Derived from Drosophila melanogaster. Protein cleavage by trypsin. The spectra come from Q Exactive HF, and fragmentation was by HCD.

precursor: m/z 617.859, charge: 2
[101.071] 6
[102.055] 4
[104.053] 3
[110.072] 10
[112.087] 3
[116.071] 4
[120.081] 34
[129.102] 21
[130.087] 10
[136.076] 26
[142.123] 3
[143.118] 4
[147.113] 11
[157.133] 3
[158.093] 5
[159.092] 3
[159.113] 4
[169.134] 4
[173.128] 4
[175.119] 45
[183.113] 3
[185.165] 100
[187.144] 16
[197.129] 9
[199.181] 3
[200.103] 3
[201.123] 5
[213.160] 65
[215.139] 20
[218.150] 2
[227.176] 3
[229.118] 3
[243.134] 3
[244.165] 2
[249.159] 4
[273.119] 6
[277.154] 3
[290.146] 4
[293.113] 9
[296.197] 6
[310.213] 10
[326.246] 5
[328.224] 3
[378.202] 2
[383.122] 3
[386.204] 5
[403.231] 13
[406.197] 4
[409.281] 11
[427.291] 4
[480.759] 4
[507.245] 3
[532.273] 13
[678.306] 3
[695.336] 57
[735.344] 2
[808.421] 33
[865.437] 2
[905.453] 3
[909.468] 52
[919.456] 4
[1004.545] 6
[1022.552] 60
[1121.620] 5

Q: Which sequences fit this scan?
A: LVLTIYELDR
Estimated confidence: 0.99

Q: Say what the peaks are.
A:
175.12,y1+
290.15,y2+
403.23,y3+
532.27,y4+
695.34,y5+
808.42,y6+
909.47,y7+
1022.55,y8+
1121.62,y9+
213.16,b2+
326.25,b3+
427.29,b4+
158.09,y1-NH3+
273.12,y2-NH3+
386.20,y3-NH3+
678.31,y5-NH3+
1004.55,y8-H2O+
409.28,b4-H2O+
185.17,a2+
187.14,int LT-CO
197.13,int LT-H2O
201.12,int LD-CO
215.14,int LT
229.12,int LD
243.13,int EL
249.16,int IY-CO
277.15,int IY
293.11,int YE
310.21,int LTI-H2O
328.22,int LTI
378.20,int TIY
406.20,int IYE
507.25,int TIYE
102.06,E immonium
112.09,R-NH3 immonium
136.08,Y immonium

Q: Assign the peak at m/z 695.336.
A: m/z 695.336 = y5+; the last 5 residues (YELDR), charge 1+.

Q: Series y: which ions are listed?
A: y1, y2, y3, y4, y5, y6, y7, y8 and y9.

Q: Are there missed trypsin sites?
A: Count: 0.

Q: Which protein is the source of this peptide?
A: Female sterile (1) M3 (fs(1)M3, Q9W451), residues 250 to 259.